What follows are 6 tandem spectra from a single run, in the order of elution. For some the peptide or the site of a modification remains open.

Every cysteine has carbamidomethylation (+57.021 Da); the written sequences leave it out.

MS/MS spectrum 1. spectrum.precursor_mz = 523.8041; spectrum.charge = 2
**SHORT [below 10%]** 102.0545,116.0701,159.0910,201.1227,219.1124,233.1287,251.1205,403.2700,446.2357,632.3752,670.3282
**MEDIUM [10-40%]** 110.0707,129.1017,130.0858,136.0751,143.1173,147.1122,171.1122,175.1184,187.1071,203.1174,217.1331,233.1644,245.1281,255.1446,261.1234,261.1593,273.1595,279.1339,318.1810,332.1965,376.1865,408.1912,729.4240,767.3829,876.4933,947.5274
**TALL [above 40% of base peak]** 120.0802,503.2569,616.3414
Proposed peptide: VAFLLGSSPR
How sure: secure, 99%
Explained peaks:
175.1184	y1
446.2357	y4
503.2569	y5
616.3414	y6
729.4240	y7
876.4933	y8
947.5274	y9
171.1122	b2
318.1810	b3
255.1446	y2-17
143.1173	a2
219.1124	int. AF
233.1644	int. FL-28
261.1593	int. FL
332.1965	int. AFL
120.0802	F immonium

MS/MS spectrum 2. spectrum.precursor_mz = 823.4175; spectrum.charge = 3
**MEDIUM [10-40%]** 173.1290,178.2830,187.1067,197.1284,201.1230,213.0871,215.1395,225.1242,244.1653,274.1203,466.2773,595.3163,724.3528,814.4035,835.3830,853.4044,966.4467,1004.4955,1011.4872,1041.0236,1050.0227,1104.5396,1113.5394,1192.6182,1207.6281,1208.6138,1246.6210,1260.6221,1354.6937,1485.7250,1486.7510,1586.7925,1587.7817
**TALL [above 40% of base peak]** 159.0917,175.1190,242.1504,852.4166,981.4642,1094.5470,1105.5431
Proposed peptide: LQQLFNHTMFILEQEEYRK as its M+1 isotope
How sure: uncertain, 55%
Alternative assignments: LQQLFN[Deamidated]HTMFILEQEEYRK [uncertain, 40%]
Explained peaks for the leading candidate:
466.2773	y3
595.3163	y4
724.3528	y5
852.4166	y6
981.4642	y7
1094.5470	y8
1207.6281	y9
1354.6937	y10
1485.7250	y11
1586.7925	y12
242.1504	b2
1113.5394	b9
1260.6221	b10
835.3830	y6-17
1041.0236	y16-17^2+
1104.5396	y17-18^2+
225.1242	b2-17

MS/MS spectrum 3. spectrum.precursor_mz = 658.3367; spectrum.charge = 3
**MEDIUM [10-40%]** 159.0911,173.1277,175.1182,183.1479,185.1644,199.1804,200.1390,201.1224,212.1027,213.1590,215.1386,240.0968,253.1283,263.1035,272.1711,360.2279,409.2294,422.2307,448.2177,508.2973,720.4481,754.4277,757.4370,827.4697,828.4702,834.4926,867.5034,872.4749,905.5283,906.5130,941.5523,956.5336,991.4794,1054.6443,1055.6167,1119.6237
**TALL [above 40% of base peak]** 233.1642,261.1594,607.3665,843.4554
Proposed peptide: EGYEQVFDVANIVVHPR as its M+1 isotope
How sure: secure, 98%
Explained peaks:
175.1182	y1
272.1711	y2
409.2294	y3
508.2973	y4
607.3665	y5
720.4481	y6
834.4926	y7
905.5283	y8
1119.6237	y10

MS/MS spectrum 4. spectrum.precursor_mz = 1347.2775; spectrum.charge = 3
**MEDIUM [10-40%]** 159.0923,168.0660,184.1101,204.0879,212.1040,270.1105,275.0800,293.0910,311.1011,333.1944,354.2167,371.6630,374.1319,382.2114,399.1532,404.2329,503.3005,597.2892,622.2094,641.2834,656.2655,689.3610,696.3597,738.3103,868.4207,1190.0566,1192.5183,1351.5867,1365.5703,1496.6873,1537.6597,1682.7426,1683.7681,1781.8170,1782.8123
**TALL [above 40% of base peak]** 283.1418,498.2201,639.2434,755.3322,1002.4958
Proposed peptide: NGSDPNAVINNGMDFEPGDEVVVWNENHPTNGDVAWK as its M+2 isotope
How sure: uncertain, 45%
Alternative assignments: NGSDPNAVINN[Deamidated]GMDFEPGDEVVVWNENHPTNGDVAWK as its M+1 isotope [outside chance, 5%]; NGSDPNAVINNGMDFEPGDEVVVWNENHPTN[Deamidated]GDVAWK as its M+1 isotope [outside chance, 5%]
Explained peaks for the leading candidate:
333.1944	y2
404.2329	y3
503.3005	y4
374.1319	b4
656.2655	b7
755.3322	b8
868.4207	b9
639.2434	b7-17
738.3103	b8-17
270.1105	int. PGD
283.1418	int. PNA
382.2114	int. PNAV
399.1532	int. EPGD
498.2201	int. PGDEV
597.2892	int. PGDEVV
159.0923	W immonium

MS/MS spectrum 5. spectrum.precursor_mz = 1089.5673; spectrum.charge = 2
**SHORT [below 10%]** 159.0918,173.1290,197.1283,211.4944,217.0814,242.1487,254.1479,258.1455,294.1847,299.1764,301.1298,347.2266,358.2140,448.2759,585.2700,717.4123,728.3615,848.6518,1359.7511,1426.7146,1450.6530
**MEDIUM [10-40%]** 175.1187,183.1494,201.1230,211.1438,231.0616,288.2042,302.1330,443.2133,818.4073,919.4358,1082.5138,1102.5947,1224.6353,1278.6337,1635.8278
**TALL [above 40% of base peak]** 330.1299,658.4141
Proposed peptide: DDVIVPLFPVYTHQQMFK as its M+1 isotope
How sure: secure, 99%
Explained peaks:
294.1847	y2
818.4073	y6
919.4358	y7
1082.5138	y8
1278.6337	y10
1635.8278	y13
231.0616	b2
330.1299	b3
443.2133	b4
302.1330	a3
183.1494	int. PL-28
197.1283	int. VP
211.1438	int. PL
358.2140	int. PLF

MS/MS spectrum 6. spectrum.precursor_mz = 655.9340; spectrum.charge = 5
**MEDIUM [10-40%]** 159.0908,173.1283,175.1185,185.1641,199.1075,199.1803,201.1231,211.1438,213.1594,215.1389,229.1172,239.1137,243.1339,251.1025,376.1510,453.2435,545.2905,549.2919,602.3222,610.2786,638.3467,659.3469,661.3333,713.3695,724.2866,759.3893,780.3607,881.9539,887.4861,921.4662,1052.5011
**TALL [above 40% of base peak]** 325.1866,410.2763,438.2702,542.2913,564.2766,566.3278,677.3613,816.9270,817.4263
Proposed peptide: HTLPDLPYDYDALQPTISAEIMQLHHQK as its M+1 isotope
How sure: probable, 90%
Explained peaks:
549.2919	y4
921.4662	y7
661.3333	y11^2+
816.9270	y14^2+
239.1137	b2
564.2766	b5
677.3613	b6
1052.5011	b9
759.3893	y13-18^2+
659.3469	b6-18
376.1510	int. PYD
817.4263	y14^2+ 13C

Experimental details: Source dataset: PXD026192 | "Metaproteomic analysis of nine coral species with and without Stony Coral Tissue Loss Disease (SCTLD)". Conditions of this sample: organism: Meandrina meandrites; material: coral nubbin (tissue with skeleton). Protease used: trypsin. The mass spectrometer used for acquisition was Orbitrap Fusion Lumos.